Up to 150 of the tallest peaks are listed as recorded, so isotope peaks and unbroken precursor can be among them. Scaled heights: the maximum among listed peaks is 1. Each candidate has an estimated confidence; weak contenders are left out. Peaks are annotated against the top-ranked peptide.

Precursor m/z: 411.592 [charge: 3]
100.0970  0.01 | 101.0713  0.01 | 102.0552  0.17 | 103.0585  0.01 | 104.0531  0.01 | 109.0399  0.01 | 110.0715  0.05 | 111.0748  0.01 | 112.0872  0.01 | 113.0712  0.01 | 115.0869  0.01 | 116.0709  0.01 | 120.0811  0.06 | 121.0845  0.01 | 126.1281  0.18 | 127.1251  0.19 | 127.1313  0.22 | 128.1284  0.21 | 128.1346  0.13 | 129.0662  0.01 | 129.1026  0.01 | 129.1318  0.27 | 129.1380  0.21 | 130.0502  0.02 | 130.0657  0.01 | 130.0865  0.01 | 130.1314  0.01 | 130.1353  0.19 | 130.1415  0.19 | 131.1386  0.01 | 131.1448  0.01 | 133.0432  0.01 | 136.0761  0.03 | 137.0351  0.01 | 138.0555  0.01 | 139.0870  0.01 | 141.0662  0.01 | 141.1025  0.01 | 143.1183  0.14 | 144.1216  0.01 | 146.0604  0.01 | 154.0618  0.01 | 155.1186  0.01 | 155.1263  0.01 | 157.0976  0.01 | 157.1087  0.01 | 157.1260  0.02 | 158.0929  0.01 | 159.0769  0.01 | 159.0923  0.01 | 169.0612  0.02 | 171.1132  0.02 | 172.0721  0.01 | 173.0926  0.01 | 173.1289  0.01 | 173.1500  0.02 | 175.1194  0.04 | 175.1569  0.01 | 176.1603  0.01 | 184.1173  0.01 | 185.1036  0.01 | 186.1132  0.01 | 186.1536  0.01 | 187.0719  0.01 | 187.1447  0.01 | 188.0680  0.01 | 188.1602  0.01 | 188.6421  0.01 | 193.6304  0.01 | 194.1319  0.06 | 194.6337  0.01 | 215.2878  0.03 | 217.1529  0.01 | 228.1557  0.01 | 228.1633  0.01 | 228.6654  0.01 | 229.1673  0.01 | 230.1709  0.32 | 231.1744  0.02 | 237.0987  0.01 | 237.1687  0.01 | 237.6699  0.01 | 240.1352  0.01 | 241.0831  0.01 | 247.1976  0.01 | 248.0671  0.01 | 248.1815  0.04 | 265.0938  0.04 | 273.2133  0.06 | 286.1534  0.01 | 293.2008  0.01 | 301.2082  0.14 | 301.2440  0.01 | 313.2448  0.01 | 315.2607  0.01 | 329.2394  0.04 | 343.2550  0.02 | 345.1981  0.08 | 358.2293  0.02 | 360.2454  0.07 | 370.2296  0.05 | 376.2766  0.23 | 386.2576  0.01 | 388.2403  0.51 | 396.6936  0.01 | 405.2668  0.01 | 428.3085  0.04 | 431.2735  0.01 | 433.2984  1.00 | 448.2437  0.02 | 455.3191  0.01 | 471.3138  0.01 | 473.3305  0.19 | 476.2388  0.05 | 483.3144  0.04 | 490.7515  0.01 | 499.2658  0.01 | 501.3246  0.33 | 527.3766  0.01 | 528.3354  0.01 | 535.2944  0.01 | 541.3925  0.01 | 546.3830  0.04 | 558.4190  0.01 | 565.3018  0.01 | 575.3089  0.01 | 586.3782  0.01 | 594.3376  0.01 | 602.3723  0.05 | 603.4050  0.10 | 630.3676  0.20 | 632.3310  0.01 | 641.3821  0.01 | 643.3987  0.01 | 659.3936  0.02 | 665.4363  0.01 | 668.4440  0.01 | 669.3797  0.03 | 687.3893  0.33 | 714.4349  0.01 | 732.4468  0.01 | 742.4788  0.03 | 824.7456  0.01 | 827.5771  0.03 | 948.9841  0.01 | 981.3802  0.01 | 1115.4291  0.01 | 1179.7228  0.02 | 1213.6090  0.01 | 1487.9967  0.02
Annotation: 376.2766 -> y1, 188.6421 -> y1++, 433.2984 -> y2, 217.1529 -> y2++, 546.3830 -> y3, 603.4050 -> y4, 732.4468 -> y5, 301.2082 -> b1, 388.2403 -> b2, 501.3246 -> b3, 630.3676 -> b4, 687.3893 -> b5, 586.3782 -> y4-NH3, 714.4349 -> y5-H2O, 370.2296 -> b2-H2O, 483.3144 -> b3-H2O, 669.3797 -> b5-H2O, 273.2133 -> a1, 360.2454 -> a2, 473.3305 -> a3, 602.3723 -> a4, 659.3936 -> a5, 143.1183 -> GL-CO internal, 159.0769 -> EG-CO internal, 169.0612 -> EG-H2O internal, 171.1132 -> GL internal, 187.0719 -> EG internal, 102.0552 -> E immonium, 230.1709 -> whole tag, 126.1281 -> tag reporter, 127.1251 -> tag reporter, 127.1313 -> tag reporter, 128.1284 -> tag reporter, 128.1346 -> tag reporter, 129.1318 -> tag reporter, 129.1380 -> tag reporter, 130.1314 -> tag reporter, 130.1353 -> tag reporter, 130.1415 -> tag reporter, 131.1386 -> tag reporter, 131.1448 -> tag reporter, 103.0585 -> E immonium isotope, 144.1216 -> GL-CO internal isotope, 231.1744 -> whole tag isotope
Top hit: [+229.1629]-ASIEGLGK[+229.1629]
Match confidence: 99%
Calculated monoisotopic mass: 1231.7542 Da | Cleavages seen: 7 of 7 | Neutral mass: 1231.754 Da | Residues whose order the peaks leave open: none

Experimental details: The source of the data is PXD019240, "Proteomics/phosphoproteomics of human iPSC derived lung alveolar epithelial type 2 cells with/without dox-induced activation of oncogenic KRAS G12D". The sample is from Homo sapiens. The sample: strain: iPSC line with NKX2-1 GFP and SFTPC tdTomato reporters; material: iPSC-derived alveolar epithelial type 2 cells; genotype: doxycycline-inducible KRAS G12D in AAVS1; extract: whole proteome; tmt mix: doxycycline vs vehicle. Cleavage enzyme: trypsin. The data come from Q Exactive HF-X. Charge deconvolution was applied to those fragments whose charge was readable.